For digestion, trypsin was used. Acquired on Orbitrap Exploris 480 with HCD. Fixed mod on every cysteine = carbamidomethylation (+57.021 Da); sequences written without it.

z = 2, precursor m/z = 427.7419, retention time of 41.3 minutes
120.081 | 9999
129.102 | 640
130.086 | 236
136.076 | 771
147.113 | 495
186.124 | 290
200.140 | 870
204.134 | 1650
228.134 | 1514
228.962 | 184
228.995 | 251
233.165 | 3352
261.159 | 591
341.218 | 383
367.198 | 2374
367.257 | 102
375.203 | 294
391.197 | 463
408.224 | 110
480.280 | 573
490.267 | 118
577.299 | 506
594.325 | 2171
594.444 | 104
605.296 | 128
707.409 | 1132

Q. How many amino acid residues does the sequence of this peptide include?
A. Length: 7 residues.

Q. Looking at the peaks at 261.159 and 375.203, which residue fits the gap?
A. The residue mass of asparagine (N) is 114.043, which matches the gap of 114.044.

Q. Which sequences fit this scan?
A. FLNLYGK (0.99)

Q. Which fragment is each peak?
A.
- 147.113: y1+
- 204.134: y2+
- 367.198: y3+
- 480.280: y4+
- 594.325: y5+
- 707.409: y6+
- 261.159: b2+
- 375.203: b3+
- 129.102: y1-H2O+
- 130.086: y1-NH3+
- 186.124: y2-H2O+
- 577.299: y5-NH3+
- 233.165: a2+
- 200.140: LN-CO internal
- 228.134: LN internal
- 341.218: LNL internal
- 391.197: NLY internal
- 120.081: F immonium
- 136.076: Y immonium